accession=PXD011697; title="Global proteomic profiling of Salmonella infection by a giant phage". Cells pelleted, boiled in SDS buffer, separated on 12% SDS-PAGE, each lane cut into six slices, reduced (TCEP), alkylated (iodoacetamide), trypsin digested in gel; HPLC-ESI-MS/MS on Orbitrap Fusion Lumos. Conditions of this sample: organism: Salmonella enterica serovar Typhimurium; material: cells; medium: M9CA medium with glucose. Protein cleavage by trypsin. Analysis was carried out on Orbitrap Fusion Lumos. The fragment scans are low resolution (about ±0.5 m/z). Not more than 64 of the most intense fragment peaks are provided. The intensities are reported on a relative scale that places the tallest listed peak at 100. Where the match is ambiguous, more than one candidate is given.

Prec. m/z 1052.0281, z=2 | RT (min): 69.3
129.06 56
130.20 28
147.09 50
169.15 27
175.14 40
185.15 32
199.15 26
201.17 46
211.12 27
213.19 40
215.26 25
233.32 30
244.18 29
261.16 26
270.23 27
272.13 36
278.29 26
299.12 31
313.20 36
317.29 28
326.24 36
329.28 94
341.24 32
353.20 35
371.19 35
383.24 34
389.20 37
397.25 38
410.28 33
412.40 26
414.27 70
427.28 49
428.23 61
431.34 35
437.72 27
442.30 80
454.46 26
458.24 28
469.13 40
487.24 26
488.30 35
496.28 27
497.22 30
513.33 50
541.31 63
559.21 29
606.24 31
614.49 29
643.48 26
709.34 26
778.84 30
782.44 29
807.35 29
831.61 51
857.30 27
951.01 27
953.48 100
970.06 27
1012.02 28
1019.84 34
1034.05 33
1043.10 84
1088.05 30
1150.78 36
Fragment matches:
147.09 → y1
317.29 → y3
431.34 → y4
709.34 → y6
953.48 → y8
831.61 → y15^2
201.17 → b2
272.13 → b3
329.28 → b4
442.30 → b5
541.31 → b6
1150.78 → b12
244.18 → a3
1043.10 → parent-18^2
Proposed peptide: AEAGIVISASHNPFYDNGIK
Confidence in the match: 99%
PTMs: none
Intensity explained: 31%
Observed mass: 2102.042 Da